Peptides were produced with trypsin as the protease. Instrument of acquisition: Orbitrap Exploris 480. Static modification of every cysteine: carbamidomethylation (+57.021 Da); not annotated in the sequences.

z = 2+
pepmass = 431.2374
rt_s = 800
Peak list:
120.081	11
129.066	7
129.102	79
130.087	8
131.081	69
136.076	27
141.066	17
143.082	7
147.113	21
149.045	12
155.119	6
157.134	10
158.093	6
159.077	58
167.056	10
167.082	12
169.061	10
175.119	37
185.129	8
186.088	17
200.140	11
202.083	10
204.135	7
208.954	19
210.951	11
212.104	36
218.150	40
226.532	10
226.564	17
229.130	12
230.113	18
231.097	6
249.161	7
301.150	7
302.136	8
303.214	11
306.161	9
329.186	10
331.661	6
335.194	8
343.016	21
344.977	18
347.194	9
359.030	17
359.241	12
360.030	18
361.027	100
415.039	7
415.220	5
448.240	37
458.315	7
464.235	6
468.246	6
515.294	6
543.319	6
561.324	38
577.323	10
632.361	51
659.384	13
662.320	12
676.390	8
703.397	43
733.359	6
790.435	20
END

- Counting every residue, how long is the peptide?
  9 amino acid residues.

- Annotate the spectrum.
  147.113 [y1 +K]; 218.150 [y2 +A]; 347.194 [y3 +E]; 448.240 [y4 +T]; 561.324 [y5 +L]; 632.361 [y6 +A]; 703.397 [y7 +A]; 790.435 [y8 +S]; 159.077 [b2 +AS]; 230.113 [b3 +A]; 301.150 [b4 +A]; 129.102 [y1-H2O]; 130.087 [y1-NH3]; 200.140 [y2-H2O]; 329.186 [y3-H2O]; 543.319 [y5-H2O]; 141.066 [b2-H2O]; 212.104 [b3-H2O]; 131.081 [a2]; 143.082 [int(AA)]; 157.134 [int(AL-CO)]; 185.129 [int(AL)]; 231.097 [int(TE)]; 302.136 [int(TEA)]; 415.220 [int(ALTE)]

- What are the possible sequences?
  ASAALTEAK
P(correct): 99%

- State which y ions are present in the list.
  y1, y2, y3, y4, y5, y6, y7 and y8.

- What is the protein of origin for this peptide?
  Dipeptidyl peptidase 3 (FOMPIDRAFT_1021141, S8ELQ5, Fomitopsis schrenkii), residues 251 to 259.